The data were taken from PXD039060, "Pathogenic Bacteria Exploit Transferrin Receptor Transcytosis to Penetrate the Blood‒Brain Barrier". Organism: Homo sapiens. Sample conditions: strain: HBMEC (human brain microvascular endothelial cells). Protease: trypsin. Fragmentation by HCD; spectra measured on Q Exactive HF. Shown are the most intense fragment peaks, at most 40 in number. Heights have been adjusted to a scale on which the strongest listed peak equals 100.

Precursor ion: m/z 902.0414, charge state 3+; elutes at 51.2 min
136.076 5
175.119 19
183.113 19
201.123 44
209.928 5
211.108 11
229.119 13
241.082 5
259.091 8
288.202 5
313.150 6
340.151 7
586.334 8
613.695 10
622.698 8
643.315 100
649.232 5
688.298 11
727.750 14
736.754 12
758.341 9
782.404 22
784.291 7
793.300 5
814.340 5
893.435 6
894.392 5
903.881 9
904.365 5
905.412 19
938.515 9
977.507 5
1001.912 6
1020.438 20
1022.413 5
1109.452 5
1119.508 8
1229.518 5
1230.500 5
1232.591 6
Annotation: 643.315 y5 | 201.123 a2 | 1020.438 y8 | 175.119 y1 | 905.412 y7 | 229.119 b2 | 211.108 b2-18 | 758.341 y6 | 1119.508 y9 | 259.091 int(EE) | 340.151 b3-18 | 1232.591 y10 | 1109.452 y18(2+) | 241.082 int(EE-18)
Proposed sequence: EVEETDEMDQVELVDFDPNQER + a potassium ion in place of a proton (+37.956 Da) (site open)
Estimated confidence: 40%
Next best: n/a
Neutral mass: 2703.102 Da